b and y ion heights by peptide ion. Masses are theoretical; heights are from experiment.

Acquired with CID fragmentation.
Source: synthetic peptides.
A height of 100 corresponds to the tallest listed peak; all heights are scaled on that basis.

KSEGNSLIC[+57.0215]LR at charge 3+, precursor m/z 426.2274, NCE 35
175.119 Th, 6 (y1)
224.620 Th, 5 (y3(2+))
258.624 Th, 1 (b5(2+))
281.163 Th, 21 (y4(2+))
288.203 Th, 9 (y2)
302.140 Th, 8 (b6(2+))
337.705 Th, 9 (y5(2+))
345.177 Th, 44 (b3)
358.682 Th, 57 (b7(2+))
381.221 Th, 6 (y6(2+))
402.198 Th, 6 (b4)
415.224 Th, 38 (b8(2+))
448.234 Th, 57 (y3)
466.753 Th, 3 (y8(2+))
495.240 Th, 5 (b9(2+))
516.241 Th, 4 (b5)
531.274 Th, 1 (y9(2+))
551.782 Th, 3 (b10(2+))
561.318 Th, 100 (y4)
574.790 Th, 34 (y10(2+))
603.273 Th, 30 (b6)
674.402 Th, 3 (y5)
716.357 Th, 19 (b7)
829.441 Th, 2 (b8)

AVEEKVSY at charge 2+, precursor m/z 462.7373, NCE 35
171.113 Th, 24 (b2)
182.081 Th, 12 (y1)
269.113 Th, 11 (y2)
300.155 Th, 4 (b3)
372.200 Th, 2 (b7(2+))
377.685 Th, 15 (y6(2+))
427.219 Th, 5 (y7(2+))
429.198 Th, 3 (b4)
496.277 Th, 5 (y4)
557.293 Th, 2 (b5)
625.319 Th, 18 (y5)
656.361 Th, 11 (b6)
743.393 Th, 18 (b7)
754.362 Th, 100 (y6)

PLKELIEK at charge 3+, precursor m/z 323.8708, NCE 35
147.113 Th, 26 (y1)
170.123 Th, 3 (b3(2+))
195.123 Th, 8 (y3(2+))
211.144 Th, 14 (b2)
234.644 Th, 13 (b4(2+))
251.665 Th, 8 (y4(2+))
276.155 Th, 24 (y2)
291.186 Th, 38 (b5(2+))
316.187 Th, 2 (y5(2+))
339.239 Th, 7 (b3)
347.729 Th, 18 (b6(2+))
380.234 Th, 38 (y6(2+))
389.239 Th, 54 (y3)
412.250 Th, 19 (b7(2+))
436.776 Th, 100 (y7(2+))
468.282 Th, 9 (b4)
502.324 Th, 13 (y4)
581.366 Th, 8 (b5)
631.366 Th, 14 (y5)
694.450 Th, 2 (b6)

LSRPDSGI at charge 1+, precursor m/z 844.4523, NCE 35
357.224 Th, 16 (b3)
488.235 Th, 12 (y5)
569.304 Th, 100 (b5)
644.336 Th, 3 (y6)
656.336 Th, 5 (b6)
713.358 Th, 7 (b7)
731.368 Th, 45 (y7)

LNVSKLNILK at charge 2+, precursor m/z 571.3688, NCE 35
228.134 Th, 55 (b2)
260.197 Th, 13 (y2)
327.203 Th, 13 (b3)
328.211 Th, 2 (b6(2+))
364.755 Th, 2 (y6(2+))
373.281 Th, 5 (y3)
385.232 Th, 1 (b7(2+))
408.271 Th, 5 (y7(2+))
414.235 Th, 6 (b4)
441.774 Th, 3 (b8(2+))
457.805 Th, 51 (y8(2+))
487.324 Th, 20 (y4)
498.316 Th, 3 (b9(2+))
514.827 Th, 66 (y9(2+))
542.330 Th, 5 (b5)
600.408 Th, 42 (y5)
655.414 Th, 10 (b6)
728.503 Th, 25 (y6)
769.457 Th, 10 (b7)
815.535 Th, 100 (y7)
882.541 Th, 26 (b8)
914.603 Th, 48 (y8)
995.625 Th, 22 (b9)
1028.646 Th, 3 (y9)

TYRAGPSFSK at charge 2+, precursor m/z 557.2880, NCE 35
234.145 Th, 30 (y2)
265.118 Th, 4 (b2)
367.185 Th, 1 (b7(2+))
381.213 Th, 15 (y3)
421.219 Th, 21 (b3)
425.233 Th, 12 (y8(2+))
440.719 Th, 3 (b8(2+))
468.245 Th, 4 (y4)
484.235 Th, 7 (b9(2+))
492.257 Th, 13 (b4)
506.764 Th, 14 (y9(2+))
549.278 Th, 30 (b5)
565.298 Th, 8 (y5)
622.320 Th, 16 (y6)
646.331 Th, 5 (b6)
693.357 Th, 29 (y7)
733.363 Th, 30 (b7)
849.458 Th, 13 (y8)
880.431 Th, 100 (b8)
967.463 Th, 72 (b9)
1012.521 Th, 1 (y9)